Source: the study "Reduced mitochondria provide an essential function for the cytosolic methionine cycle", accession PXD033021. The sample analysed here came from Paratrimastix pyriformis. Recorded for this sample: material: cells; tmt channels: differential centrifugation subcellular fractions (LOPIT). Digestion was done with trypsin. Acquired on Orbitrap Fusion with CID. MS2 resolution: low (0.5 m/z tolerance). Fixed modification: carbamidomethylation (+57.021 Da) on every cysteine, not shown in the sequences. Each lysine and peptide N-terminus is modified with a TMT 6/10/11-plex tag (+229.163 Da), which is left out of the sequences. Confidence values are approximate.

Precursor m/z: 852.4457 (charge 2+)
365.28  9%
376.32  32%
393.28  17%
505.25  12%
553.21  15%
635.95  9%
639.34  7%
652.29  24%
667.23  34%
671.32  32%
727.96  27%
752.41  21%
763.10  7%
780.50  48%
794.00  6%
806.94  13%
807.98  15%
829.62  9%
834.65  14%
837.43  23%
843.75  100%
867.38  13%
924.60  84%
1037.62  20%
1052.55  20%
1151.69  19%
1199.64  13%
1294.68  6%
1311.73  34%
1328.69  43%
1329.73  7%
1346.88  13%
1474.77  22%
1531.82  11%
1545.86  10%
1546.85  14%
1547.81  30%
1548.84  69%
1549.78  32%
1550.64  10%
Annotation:
m/z 376.32: y1
m/z 505.25: y2
m/z 652.29: y3
m/z 780.50: y4
m/z 867.38: y5
m/z 924.60: y6
m/z 1037.62: y7
m/z 1151.69: y8
m/z 1311.73: y9
m/z 393.28: b1
m/z 553.21: b2
m/z 667.23: b3
m/z 837.43: b5
m/z 1052.55: b7
m/z 1199.64: b8
m/z 1328.69: b9
m/z 1294.68: y9-NH3
m/z 365.28: a1
m/z 639.34: a3
m/z 752.41: a4
m/z 843.75: precursor-H2O 2+
m/z 1329.73: b9 M+1
Best match: YCNLGSQFEK
Posterior probability: 0.99
Calculated mass: 1702.8754 Da
Precursor mass error: +0.8 ppm
Matched intensity: 64%
Bond coverage: 9 of 9
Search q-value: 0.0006
Taxon: Paratrimastix pyriformis
Order not fixed by the main ion series: none